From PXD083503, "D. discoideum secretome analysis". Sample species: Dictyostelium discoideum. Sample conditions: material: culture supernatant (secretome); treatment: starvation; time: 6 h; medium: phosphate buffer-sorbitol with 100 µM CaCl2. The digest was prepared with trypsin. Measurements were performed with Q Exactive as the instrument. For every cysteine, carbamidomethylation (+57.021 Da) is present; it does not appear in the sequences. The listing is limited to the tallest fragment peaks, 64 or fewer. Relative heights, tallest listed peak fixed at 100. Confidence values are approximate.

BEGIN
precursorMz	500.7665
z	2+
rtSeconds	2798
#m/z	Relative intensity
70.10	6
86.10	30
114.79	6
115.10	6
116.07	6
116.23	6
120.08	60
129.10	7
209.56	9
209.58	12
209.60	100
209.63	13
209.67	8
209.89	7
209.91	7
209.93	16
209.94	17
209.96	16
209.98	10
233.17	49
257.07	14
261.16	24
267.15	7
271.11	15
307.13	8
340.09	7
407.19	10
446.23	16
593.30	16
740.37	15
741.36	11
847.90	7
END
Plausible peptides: {"FLFFGQNK": "near certain, 98%"}
Chemical formula: C50H69N11O11
Monoisotopic mass: 999.5178 Da
Mass error: +0.6 ppm
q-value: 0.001
Species: Dictyostelium discoideum
Measured neutral mass: 999.518 Da
Residues the ladder does not order: F1-L2, G5-Q6, N7-K8
Peak identities: 86.10 -> imm(L/I); 120.08 -> imm(F); 129.10 -> y1-H2O; 233.17 -> a2; 261.16 -> b2; 446.23 -> y4; 593.30 -> y5; 740.37 -> b6